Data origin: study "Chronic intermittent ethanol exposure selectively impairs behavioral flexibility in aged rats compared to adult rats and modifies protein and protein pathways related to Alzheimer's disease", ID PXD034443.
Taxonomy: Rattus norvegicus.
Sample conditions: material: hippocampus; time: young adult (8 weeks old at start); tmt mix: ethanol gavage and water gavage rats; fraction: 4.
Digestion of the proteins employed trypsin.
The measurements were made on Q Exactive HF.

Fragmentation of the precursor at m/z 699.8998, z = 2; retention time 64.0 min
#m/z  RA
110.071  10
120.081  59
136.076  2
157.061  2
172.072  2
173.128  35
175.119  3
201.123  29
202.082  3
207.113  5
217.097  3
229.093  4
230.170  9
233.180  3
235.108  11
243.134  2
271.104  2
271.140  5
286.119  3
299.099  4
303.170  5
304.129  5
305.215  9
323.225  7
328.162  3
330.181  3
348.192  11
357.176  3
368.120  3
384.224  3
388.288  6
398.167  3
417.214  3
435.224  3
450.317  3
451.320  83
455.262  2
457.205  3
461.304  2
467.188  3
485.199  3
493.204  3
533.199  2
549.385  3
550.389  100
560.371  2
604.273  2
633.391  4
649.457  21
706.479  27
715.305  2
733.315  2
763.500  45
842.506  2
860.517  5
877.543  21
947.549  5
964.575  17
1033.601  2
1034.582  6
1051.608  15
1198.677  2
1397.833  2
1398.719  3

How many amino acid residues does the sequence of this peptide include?
11 residues long.

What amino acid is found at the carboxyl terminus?
K = lysine.

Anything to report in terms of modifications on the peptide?
Yes: a TMTpro tag on K11.

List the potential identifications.
  SLFSSNGGVVK(tmtpro) | 99%

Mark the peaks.
| m/z | ion |
|---|---|
| 550.389 | y2 |
| 451.320 | y1 |
| 120.081 | immonium F |
| 763.500 | y5 |
| 173.128 | a2 |
| 201.123 | b2 |
| 706.479 | y4 |
| 649.457 | y3 |
| 877.543 | y6 |
| 964.575 | y7 |
| 1051.608 | y8 |
| 348.192 | b3 |
| 235.108 | FS internal |
| 305.215 | whole tag |
| 1034.582 | y8-NH3 |
| 207.113 | FS-CO internal |
| 860.517 | y6-NH3 |
| 947.549 | y7-NH3 |
| 229.093 | NGG internal |
| 417.214 | b4-H2O |
| 330.181 | b3-H2O |
| 217.097 | FS-H2O internal |
| 435.224 | b4 |
| 202.082 | SN internal |
| 328.162 | NGGV internal |
| 1198.677 | y9 |
| 733.315 | b8-NH3 |
| 1033.601 | y8-H2O |
| 172.072 | NG internal |